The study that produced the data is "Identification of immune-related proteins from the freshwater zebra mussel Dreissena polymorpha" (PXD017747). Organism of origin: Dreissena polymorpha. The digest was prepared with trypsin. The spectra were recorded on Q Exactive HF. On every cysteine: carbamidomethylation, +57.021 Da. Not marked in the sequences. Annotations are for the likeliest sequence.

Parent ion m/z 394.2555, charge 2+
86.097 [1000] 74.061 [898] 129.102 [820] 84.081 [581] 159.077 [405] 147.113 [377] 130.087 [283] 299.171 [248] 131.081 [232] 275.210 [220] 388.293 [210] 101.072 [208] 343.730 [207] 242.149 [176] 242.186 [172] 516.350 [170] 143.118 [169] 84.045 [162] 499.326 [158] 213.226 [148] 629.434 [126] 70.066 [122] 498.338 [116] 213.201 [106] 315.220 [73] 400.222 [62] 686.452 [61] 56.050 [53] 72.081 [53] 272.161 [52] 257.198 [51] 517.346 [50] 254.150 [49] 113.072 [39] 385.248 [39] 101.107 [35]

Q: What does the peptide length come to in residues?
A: The peptide has 7 residues.

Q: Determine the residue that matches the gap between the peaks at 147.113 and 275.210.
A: A gap of 128.097 fits lysine (K), residue mass 128.095.

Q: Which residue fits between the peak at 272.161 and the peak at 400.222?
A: The gap equals 128.061 and corresponds to glutamine (Q), which has a residue mass of 128.059.

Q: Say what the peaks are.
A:
m/z 147.113: y1
m/z 275.210: y2
m/z 388.293: y3
m/z 516.350: y4
m/z 629.434: y5
m/z 315.220: y5++
m/z 686.452: y6
m/z 343.730: y6++
m/z 159.077: b2
m/z 272.161: b3
m/z 400.222: b4
m/z 129.102: y1-H2O
m/z 130.087: y1-NH3
m/z 257.198: y2-H2O
m/z 498.338: y4-H2O
m/z 499.326: y4-NH3
m/z 254.150: b3-H2O
m/z 74.061: a1
m/z 131.081: a2
m/z 385.248: precursor-H2O++
m/z 242.149: internal LQ
m/z 242.186: internal LK
m/z 299.171: internal GLQ
m/z 84.045: imm Q-NH3
m/z 84.081: imm K-NH3
m/z 86.097: imm L/I
m/z 101.072: imm Q
m/z 101.107: imm K

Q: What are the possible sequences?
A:
1. TGLQLKK	0.99